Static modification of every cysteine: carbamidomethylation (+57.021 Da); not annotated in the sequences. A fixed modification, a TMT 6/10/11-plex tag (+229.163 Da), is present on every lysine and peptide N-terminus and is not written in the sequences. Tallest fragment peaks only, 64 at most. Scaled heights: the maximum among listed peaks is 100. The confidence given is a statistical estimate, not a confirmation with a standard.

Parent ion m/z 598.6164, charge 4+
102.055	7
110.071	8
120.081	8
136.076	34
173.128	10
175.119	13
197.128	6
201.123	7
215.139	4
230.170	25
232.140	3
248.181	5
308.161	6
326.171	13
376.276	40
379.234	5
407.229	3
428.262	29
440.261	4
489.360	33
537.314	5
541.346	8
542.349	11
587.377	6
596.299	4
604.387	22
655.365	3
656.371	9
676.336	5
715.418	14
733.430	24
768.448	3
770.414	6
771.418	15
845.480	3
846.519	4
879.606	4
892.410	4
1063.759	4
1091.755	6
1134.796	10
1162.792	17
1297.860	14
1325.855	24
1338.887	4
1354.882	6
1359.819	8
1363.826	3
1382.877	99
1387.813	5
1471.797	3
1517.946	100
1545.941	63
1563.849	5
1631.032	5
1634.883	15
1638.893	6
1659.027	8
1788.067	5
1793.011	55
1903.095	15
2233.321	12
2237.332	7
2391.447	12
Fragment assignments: 376.276 [y1 +K] | 489.360 [y2 +L] | 604.387 [y3 +D] | 733.430 [y4 +E] | 846.519 [y5 +I] | 1091.755 [b3 +KKF] | 1162.792 [b4 +A] | 1325.855 [b5 +Y] | 1382.877 [b6 +G] | 1545.941 [b7 +Y] | 1659.027 [b8 +I] | 1788.067 [b9 +E] | 1903.095 [b10 +D] | 715.418 [y4-H2O] | 1063.759 [a3] | 1134.796 [a4] | 1297.860 [a5] | 1354.882 [a6] | 1517.946 [a7] | 1631.032 [a8] | 2391.447 [precursor] | 102.055 [imm E] | 120.081 [imm F] | 136.076 [imm Y] | 230.170 [tag ion]
Top candidate: KKFAYGYIEDLK
ID confidence: 0.99
Formula: C103[13C]16H187N19[15N]4O27 | Explained intensity: 65% | Backbone bonds with an ion: 9 of 11 | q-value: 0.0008 | Protein match: Leukocyte elastase inhibitor (SERPINB1, P30740) | Position in protein: 202-213 | Taxon: Homo sapiens | Precursor neutral mass: 2390.436 Da | Stretches of unproven order: K1-F3

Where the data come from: The sample was taken from Homo sapiens. Sample conditions: material: esophageal biopsy; multiplexed: Barrett's esophagus, paired adjacent normal and non-Barrett's control biopsies. Cleaved with trypsin. Which instrument? Q Exactive HF-X. Multiply charged fragments may be listed at their singly charged m/z, since the data were charge-deconvoluted.